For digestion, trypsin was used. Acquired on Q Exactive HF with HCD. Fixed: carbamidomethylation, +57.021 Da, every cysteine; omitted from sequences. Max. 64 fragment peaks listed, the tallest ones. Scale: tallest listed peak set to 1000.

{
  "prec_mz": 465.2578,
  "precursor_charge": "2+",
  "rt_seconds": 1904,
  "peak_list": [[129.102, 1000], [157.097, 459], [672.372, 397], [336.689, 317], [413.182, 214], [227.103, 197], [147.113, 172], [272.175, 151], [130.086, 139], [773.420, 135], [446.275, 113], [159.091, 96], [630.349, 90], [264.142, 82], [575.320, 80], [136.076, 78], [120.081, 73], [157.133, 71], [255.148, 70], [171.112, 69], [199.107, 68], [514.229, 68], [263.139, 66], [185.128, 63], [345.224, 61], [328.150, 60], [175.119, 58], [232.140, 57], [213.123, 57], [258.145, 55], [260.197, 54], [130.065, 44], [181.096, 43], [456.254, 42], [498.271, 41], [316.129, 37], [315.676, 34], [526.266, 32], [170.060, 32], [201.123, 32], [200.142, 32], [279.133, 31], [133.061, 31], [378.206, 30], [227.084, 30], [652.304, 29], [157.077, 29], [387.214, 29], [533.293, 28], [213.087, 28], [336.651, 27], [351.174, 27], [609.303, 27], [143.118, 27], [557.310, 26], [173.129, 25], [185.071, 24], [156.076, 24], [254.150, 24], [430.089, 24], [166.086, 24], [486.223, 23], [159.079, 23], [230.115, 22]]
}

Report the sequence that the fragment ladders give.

Neutral mass 928.501 Da (precursor m/z 465.2578, 2+).

y ions in order from the C-terminus, measured from water plus a proton (19.018):
y1 147.113: +128.095 = K
y2 260.197: +113.084 = L/I
y3 446.275: +186.078 = W
y4 575.320: +129.045 = E
y5 672.372: +97.052 = P
y6 773.420: +101.048 = T
The last y ion falls 156.09 short of MH+, which corresponds to a gap, perhaps R, or G + V

b series read N-terminus first; origin at a proton (1.007):
b 157.097: +156.090 = a gap, perhaps R, or G + V
b 258.145: +101.048 = T

From these steps alone: (156.090 Da)TPEWLK. L stands for leucine or isoleucine, which have the same mass.

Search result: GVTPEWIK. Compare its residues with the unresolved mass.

- GV: calculated 156.090, observed 156.090
Its calculated mass is 928.502 Da, and the precursor gives 928.501.

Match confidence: secure, 99%
Ions assigned: 147.113 [y1+] | 260.197 [y2+] | 446.275 [y3+] | 575.320 [y4+] | 672.372 [y5+] | 336.689 [y5++] | 773.420 [y6+] | 387.214 [y6++] | 157.097 [b2+] | 258.145 [b3+] | 130.086 [y1-NH3+] | 557.310 [y4-H2O+] | 378.206 [y6-H2O++] | 652.304 [b6-H2O+] | 129.102 [a2+] | 456.254 [prec-H2O++] | 171.112 [int(TP-CO)] | 173.129 [int(VT-CO)] | 181.096 [int(TP-H2O)] | 199.107 [int(TP)] | 201.123 [int(VT)] | 227.103 [int(PE)] | 316.129 [int(EW)] | 328.150 [int(TPE)] | 413.182 [int(PEW)] | 514.229 [int(TPEW)] | 526.266 [int(PEWI)] | 159.091 [immonium W]